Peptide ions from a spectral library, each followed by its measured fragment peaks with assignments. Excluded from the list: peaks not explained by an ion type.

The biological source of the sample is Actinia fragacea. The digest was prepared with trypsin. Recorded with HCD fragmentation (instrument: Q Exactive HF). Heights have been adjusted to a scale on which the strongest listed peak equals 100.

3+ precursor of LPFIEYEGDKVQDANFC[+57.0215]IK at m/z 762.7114
101.0716/13 <immonium Q>
102.0553/13 <immonium E>
120.0812/86 <immonium F>
129.1026/83 <y1-18>
130.0867/21 <y1-17>
133.0433/17 <immonium C(cam)>
136.0760/30 <immonium Y>
147.1131/43 <y1>
183.1494/71 <a2>
211.1445/68 <b2>
215.1392/19 <int(IE-28)>
217.1339/78 <int(PF-28)>
233.1652/33 <int(FI-28)>
243.1342/23 <int(IE)>
245.1287/100 <int(PF)>
260.1975/30 <y2>
261.1603/22 <int(FI)>
265.1187/13 <int(EY-28)>
293.1136/9 <int(EY)>
358.2127/79 <b3>
390.2034/10 <int(FIE)>
420.2282/33 <y3>
443.3012/19 <a4>
471.2947/11 <b4>
487.2567/23 <int(PFIE)>
567.2950/17 <y4>
600.3374/12 <b5>
611.8154/14 <y10^2>
681.3372/9 <y5>
697.8393/24 <y12^2>
725.0131/24 <y18^3>
752.3740/38 <y6>
779.3564/12 <int(PFIEYE)>
843.8928/46 <y14^2>
867.4013/44 <y7>
899.4053/18 <y15-18^2>
899.9094/24 <y15-17^2>
908.4141/56 <y15^2>
908.9144/72 <y15^2 13C>
964.9549/63 <y16^2>
978.4380/23 <y8-17>
995.4617/57 <y8>
1038.4930/48 <y17^2>
1038.9917/66 <y17^2 13C>
1064.4885/17 <b9>
1087.0095/13 <y18^2>
1094.5260/38 <y9>
1222.6199/13 <y10>
1394.6707/25 <y12>
ID confidence: very strong

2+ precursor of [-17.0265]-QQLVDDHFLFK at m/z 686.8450
101.0708/18 <immonium Q>
110.0710/35 <immonium H>
120.0804/91 <immonium F>
129.1018/77 <y1-18>
130.0858/35 <y1-17>
147.1122/71 <y1>
212.1022/29 <a2>
240.0966/92 <b2>
294.1796/57 <y2>
325.1859/48 <a3>
353.1802/91 <b3>
368.1190/17 <int(DDH)>
515.1865/26 <int(DDHF)>
554.3323/31 <y4>
691.3859/29 <y5>
791.3618/16 <a7>
806.4124/33 <y6>
819.3550/29 <b7>
921.4423/100 <y7>
966.4259/31 <b8>
1020.5110/50 <y8>
1079.5096/24 <b9>
1133.5920/20 <y9>
ID confidence: very strong

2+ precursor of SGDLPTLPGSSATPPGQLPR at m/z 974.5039
181.0961/4 <int(PT-18)>
199.1066/3 <int(PT)>
242.1129/2 <int(PGS)>
260.0865/10 <b3>
272.1705/3 <y2>
294.1797/6 <int(LPT-18)>
312.1903/5 <int(LPT)>
345.1754/3 <a4>
373.1698/5 <b4>
470.2211/1 <b5>
501.2274/2 <int(PGSSAT)>
553.2582/8 <b6-18>
571.2686/9 <b6>
623.8264/2 <y13-18^2>
632.8320/9 <y13^2>
656.3577/5 <a7>
666.3417/9 <b7-18>
667.3877/2 <y6>
684.3519/8 <b7>
689.3742/3 <y14^2>
764.4373/23 <y7>
788.4231/6 <y16^2>
865.4854/3 <y8>
936.5226/3 <y9>
1023.5555/3 <y10>
1110.5886/3 <y11>
1167.6117/4 <y12>
1246.6517/1 <y13-18>
1247.6389/2 <y13-17>
1264.6577/100 <y13>
1377.7484/4 <y14>
1478.7891/3 <y15>
1575.8378/8 <y16>
ID confidence: very strong

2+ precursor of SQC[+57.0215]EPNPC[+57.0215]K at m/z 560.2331
101.0714/8 <immonium Q>
102.0555/16 <immonium E>
129.1025/100 <y1-18>
130.0866/25 <y1-17>
133.0433/12 <immonium C(cam)>
147.1131/39 <y1>
199.0717/13 <b2-17>
216.0980/33 <b2>
307.1436/6 <y2>
404.1964/38 <y3>
615.2925/32 <y5>
726.3246/8 <y6-18>
904.3619/27 <y7>
ID confidence: very strong

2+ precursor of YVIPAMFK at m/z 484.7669
104.0528/15 <immonium M>
120.0805/100 <immonium F>
129.1018/37 <y1-18>
130.0858/11 <y1-17>
136.0751/82 <immonium Y>
147.1120/26 <y1>
169.0964/15 <int(PA)>
183.1485/18 <int(IP-28)>
211.1432/10 <int(IP)>
235.1430/62 <a2>
263.1379/29 <b2>
282.1797/8 <int(IPA)>
294.1797/15 <y2>
297.1582/7 <y5^2>
300.1360/16 <int(PAM)>
425.2190/9 <y3>
593.3085/38 <y5>
706.3922/20 <y6>
ID confidence: very strong